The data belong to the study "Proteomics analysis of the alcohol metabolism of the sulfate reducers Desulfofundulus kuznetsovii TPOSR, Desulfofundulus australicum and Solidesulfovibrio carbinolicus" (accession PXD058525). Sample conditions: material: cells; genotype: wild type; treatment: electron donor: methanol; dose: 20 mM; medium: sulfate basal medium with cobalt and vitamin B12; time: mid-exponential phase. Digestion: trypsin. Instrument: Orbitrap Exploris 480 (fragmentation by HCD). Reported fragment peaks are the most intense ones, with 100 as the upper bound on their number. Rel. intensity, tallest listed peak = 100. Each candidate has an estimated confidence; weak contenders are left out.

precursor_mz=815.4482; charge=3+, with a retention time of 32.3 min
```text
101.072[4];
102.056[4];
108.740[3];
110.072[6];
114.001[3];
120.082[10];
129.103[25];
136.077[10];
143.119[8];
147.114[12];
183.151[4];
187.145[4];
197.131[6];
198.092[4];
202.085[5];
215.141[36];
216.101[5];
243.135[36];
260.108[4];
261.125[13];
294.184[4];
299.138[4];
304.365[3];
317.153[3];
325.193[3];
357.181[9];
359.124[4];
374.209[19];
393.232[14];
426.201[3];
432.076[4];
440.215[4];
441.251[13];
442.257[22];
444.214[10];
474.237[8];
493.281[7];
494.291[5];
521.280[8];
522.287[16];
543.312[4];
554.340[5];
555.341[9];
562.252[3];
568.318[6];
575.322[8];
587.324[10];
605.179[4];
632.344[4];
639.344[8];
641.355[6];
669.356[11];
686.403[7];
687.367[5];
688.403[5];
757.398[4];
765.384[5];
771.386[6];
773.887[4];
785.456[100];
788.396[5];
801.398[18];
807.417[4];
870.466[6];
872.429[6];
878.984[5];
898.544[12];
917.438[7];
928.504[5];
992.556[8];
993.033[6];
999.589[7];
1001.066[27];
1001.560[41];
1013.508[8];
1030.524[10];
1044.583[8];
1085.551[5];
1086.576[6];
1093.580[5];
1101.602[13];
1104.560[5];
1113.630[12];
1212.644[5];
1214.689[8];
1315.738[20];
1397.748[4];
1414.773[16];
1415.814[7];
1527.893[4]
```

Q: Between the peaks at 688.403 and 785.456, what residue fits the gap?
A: That is a gap of 97.053, so it matches proline (P) (residue mass 97.053).

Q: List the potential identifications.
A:
- LENSPFTQIVTTNTIPLNDKAK (confident, 99%)

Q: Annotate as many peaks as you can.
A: imm Q 101.072 | imm E 102.056 | imm F 120.082 | y1-H2O 129.103 | y1 147.114 | int NS 202.085 | a2 215.141 | int TN 216.101 | b2 243.135 | int NSP 299.138 | int PLN 325.193 | b3 357.181 | y7++ 393.232 | b4-H2O 426.201 | int PLND 440.215 | b4 444.214 | int PFTQ 474.237 | int PLNDK 568.318 | y5 575.322 | int PFTQI 587.324 | y6 688.403 | b7-H2O 771.386 | y7 785.456 | y16++ 878.984 | y8 898.544 | b8 917.438 | y18-NH3++ 992.556 | y9 999.589 | y18++ 1001.066 | y18++ isotope 1001.560 | b9-NH3 1013.508 | b9 1030.524 | y19++ 1044.583 | y20++ 1101.602 | y10 1113.630 | b11-H2O 1212.644 | y11 1214.689 | y12 1315.738 | y13-NH3 1397.748 | y13 1414.773 | y14 1527.893

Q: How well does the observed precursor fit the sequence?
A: The calculated m/z is 815.4392, so the error is +11.0 ppm.

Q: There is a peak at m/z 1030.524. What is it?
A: At m/z 1030.524 the ion is b9, which denotes the first 9 residues (LENSPFTQI), charge 1+.

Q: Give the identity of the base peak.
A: The peak at m/z 785.456 is assigned to y7, which represents the last 7 residues (PLNDKAK), charge 1+.

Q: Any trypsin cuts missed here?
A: 1 found, after K20.